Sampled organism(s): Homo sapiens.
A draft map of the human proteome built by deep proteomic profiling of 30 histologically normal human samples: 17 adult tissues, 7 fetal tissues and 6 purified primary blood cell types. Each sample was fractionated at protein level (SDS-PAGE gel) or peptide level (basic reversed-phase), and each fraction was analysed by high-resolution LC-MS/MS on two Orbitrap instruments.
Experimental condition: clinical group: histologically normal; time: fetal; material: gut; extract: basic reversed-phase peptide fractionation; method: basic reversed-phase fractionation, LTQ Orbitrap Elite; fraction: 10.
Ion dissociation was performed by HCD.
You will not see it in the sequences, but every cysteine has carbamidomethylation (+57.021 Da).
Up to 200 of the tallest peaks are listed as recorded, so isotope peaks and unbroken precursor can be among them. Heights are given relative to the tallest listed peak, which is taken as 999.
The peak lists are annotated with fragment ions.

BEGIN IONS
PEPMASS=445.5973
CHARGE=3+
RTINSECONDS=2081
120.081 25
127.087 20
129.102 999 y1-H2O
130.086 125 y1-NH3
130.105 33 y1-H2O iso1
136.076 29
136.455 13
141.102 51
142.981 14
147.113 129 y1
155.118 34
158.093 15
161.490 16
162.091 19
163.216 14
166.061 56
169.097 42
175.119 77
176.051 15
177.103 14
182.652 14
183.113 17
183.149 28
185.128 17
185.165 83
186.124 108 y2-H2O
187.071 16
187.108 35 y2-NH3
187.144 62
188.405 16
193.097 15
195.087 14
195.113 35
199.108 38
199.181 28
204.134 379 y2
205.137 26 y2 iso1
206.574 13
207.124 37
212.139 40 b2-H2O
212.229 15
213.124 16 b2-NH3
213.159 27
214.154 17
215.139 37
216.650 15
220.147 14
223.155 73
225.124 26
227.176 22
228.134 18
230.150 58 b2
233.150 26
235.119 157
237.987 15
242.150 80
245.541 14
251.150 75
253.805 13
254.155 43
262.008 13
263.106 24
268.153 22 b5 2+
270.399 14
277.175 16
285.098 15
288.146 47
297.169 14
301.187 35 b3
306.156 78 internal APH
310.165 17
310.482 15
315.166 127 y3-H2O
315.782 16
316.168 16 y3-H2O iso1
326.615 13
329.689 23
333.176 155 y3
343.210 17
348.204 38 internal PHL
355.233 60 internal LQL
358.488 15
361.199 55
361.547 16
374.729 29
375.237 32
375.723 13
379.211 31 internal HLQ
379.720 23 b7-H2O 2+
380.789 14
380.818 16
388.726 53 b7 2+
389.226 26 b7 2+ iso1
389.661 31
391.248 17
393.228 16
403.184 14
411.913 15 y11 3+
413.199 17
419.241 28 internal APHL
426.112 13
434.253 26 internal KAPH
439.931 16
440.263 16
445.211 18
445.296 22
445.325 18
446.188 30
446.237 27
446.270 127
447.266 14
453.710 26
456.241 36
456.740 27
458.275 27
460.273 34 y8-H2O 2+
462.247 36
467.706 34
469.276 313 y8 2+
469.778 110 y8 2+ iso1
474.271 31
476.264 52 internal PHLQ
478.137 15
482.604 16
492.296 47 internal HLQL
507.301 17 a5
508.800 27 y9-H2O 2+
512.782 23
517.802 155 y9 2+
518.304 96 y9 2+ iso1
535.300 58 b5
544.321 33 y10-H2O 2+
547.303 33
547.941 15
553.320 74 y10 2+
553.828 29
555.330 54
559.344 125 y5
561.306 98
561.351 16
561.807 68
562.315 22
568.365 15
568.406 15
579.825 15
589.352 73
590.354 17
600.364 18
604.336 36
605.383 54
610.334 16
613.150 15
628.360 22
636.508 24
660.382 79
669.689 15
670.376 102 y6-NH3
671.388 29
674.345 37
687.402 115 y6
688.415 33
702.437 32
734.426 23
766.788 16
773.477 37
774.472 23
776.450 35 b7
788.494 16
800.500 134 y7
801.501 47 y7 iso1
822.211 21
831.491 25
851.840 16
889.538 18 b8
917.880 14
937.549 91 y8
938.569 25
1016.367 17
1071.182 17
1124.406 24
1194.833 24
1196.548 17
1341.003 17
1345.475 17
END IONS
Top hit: TKAPHLQLIEGK - very high
Monoisotopic mass: 1333.7718 Da; Matched intensity: 53%; Protein match: Band 4.1-like protein 2 (EPB41L2, O43491); Protein's organism: Homo sapiens; Observed mass: 1333.770 Da; Residues whose order the peaks leave open: none